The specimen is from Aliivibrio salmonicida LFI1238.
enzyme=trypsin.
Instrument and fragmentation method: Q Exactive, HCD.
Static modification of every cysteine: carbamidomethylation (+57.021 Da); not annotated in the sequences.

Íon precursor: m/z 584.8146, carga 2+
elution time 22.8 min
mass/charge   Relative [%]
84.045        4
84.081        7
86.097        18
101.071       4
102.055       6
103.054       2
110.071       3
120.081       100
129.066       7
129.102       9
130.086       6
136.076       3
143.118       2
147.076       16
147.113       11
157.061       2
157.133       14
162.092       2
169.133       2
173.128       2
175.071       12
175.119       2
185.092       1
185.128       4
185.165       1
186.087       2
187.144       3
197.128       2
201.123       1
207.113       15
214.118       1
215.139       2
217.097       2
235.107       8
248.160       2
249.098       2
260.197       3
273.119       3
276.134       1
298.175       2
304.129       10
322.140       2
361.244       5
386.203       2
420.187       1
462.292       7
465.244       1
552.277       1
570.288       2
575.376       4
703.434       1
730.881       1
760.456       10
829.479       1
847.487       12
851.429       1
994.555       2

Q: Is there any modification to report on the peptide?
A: No, nothing to report.

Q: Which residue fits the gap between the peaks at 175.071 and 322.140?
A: Spacing 147.069 -> phenylalanine (F), residue mass 147.068.

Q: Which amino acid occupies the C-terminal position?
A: Residue: lysine (K).

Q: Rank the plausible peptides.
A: SSFSGQITTIK, 99%

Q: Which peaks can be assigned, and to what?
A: 147.113 y1 | 260.197 y2 | 361.244 y3 | 462.292 y4 | 575.376 y5 | 703.434 y6 | 760.456 y7 | 847.487 y8 | 994.555 y9 | 175.071 b2 | 322.140 b3 | 129.102 y1-H2O | 130.086 y1-NH3 | 829.479 y8-H2O | 157.061 b2-H2O | 304.129 b3-H2O | 147.076 a2 | 186.087 internal-GQ | 187.144 internal-IT-CO | 197.128 internal-IT-H2O | 207.113 internal-SF-CO | 215.139 internal-IT | 217.097 internal-SF-H2O | 235.107 internal-SF | 273.119 internal-SGQ | 386.203 internal-SGQI | 420.187 internal-FSGQ | 84.045 imm(Q-NH3) | 84.081 imm(K-NH3) | 86.097 imm(L/I) | 101.071 imm(Q) | 120.081 imm(F)

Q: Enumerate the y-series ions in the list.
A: y1, y2, y3, y4, y5, y6, y7, y8 and y9.